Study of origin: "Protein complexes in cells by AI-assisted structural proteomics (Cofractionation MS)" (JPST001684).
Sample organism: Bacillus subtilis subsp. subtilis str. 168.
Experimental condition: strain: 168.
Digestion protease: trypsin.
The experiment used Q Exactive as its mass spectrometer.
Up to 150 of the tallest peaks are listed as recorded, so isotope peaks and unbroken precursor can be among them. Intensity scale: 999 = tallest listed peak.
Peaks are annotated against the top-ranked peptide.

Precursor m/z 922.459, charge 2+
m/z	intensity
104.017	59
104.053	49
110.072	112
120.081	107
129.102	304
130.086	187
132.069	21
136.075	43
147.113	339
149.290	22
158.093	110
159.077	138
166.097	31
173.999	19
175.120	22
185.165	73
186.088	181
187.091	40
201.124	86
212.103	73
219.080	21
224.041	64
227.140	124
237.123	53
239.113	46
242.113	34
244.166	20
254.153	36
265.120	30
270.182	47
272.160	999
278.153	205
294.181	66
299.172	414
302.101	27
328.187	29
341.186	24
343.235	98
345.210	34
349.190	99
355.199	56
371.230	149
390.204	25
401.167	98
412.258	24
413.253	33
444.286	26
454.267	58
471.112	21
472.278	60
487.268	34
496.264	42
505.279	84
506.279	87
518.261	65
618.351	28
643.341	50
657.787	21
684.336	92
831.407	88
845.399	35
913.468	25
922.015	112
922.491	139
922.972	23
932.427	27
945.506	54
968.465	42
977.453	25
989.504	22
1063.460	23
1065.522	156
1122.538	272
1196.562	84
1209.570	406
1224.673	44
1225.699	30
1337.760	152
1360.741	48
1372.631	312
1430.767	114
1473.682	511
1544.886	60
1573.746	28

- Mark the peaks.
  147.11 y1+ +K
278.15 y2+ +M
349.19 y3+ +A
684.34 y6+ +STF
831.41 y7+ +F
968.47 y8+ +H
1065.52 y9+ +P
1122.54 y10+ +G
1209.57 y11+ +S
1372.63 y12+ +Y
1473.68 y13+ +T
159.08 b2+ +TG
272.16 b3+ +L
371.23 b4+ +V
472.28 b5+ +T
129.10 y1-H2O+
130.09 y1-NH3+
254.15 b3-H2O+
454.27 b5-H2O+
244.17 a3+
343.24 a4+
201.12 internal-VT
237.12 internal-TY-CO
242.11 internal-SGP
265.12 internal-TY
270.18 internal-GLV
104.05 imm(M)
110.07 imm(H)
120.08 imm(F)
136.08 imm(Y)

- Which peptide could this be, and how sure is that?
  TGLVTYSGPHFSTFAMK
Confidence: high
Other candidates: nothing close

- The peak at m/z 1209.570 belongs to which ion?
  The peak at m/z 1209.570 belongs to y11+, i.e. the last 11 residues (SGPHFSTFAMK), charge 1+.

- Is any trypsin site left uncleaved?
  No.

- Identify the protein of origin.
  Putative carboxypeptidase YocD (yocD, O35046), residues 124 to 140.